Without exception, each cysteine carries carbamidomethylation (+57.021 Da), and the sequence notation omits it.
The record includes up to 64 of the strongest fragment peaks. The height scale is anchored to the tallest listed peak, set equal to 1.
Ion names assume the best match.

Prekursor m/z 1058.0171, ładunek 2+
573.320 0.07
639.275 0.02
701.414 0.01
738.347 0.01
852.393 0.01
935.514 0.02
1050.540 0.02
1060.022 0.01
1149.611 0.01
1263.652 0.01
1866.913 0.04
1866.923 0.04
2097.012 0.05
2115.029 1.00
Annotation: y5 = 573.320, y6 +K = 701.414, y8 +FS = 935.514, y9 +D = 1050.540, y10 +V = 1149.611, y11 +N = 1263.652, y17 = 1866.923, b6 = 639.275, b7 +V = 738.347, b8 +N = 852.393, precursor = 2115.029
Candidate: TFFGADVNNVDFSKPELSK
Certainty: high, 99%
Modifications: none
Chemical formula: C96H143N23O31
Precursor error: -5.9 ppm
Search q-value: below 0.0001
Protein match: Protein Z-dependent protease inhibitor-like (LOC113060409, A0A6P6LKL0)
Position in protein: 142-160
Precursor neutral mass: 2114.020 Da
Order taken from the database: T1-F2, F3-D6, F12-S13, P15-K19

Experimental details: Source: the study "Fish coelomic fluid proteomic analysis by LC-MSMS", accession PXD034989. For digestion, trypsin was used. Data acquired on timsTOF Pro.